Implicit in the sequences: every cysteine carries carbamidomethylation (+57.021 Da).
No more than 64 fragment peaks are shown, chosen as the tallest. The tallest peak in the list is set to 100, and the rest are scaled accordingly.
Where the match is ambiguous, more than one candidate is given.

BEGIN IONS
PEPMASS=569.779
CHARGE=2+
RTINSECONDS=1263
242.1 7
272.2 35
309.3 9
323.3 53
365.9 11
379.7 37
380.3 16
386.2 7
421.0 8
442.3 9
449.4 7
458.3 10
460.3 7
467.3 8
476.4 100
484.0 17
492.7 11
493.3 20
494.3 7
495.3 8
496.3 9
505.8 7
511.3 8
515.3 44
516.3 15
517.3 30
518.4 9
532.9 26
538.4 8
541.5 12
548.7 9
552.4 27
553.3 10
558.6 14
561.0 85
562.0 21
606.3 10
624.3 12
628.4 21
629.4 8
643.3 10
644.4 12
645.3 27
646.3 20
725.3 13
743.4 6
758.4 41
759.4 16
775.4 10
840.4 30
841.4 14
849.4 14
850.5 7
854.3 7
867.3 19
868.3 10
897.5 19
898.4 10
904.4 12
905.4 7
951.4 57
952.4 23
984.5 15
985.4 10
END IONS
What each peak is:
- 272.2: y2 +PR
- 458.3: y4 +GE
- 515.3: y5 +G
- 628.4: y6 +L
- 743.4: y7 +D
- 840.4: y8 +P
- 897.5: y9 +G
- 449.4: y9++
- 984.5: y10 +S
- 492.7: y10++
- 242.1: b3 +GPS
- 511.3: b6 +GPD
- 624.3: b7 +L
- 867.3: b10 +GGE
- 725.3: y7-H2O
- 606.3: b7-H2O
- 849.4: b10-H2O
- 561.0: p-H2O++
- 516.3: y5 M+1
- 629.4: y6 M+1
- 841.4: y8 M+1
- 850.5: b10-H2O M+1
- 868.3: b10 M+1
- 898.4: y9 M+1
- 985.4: y10 M+1
Possible peptides: {"GPSGPDLGGEPR": 0.99}
PTMs: none; Chemical formula: C47H75N15O18; Calculated mass: 1137.5415 Da; Explained intensity: 37%; Cleavages seen: 8 of 11; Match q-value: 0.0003; Order not fixed by the main ion series: G1-P2, G9-E10, P11-R12

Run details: Sample conditions: run type: standard; material: synthetic tryptic peptide pool. Precursors were fragmented using CID; instrument: Orbitrap Fusion ETD. Fragment m/z values are accurate only to about 0.5. The sample consists of synthetic peptides.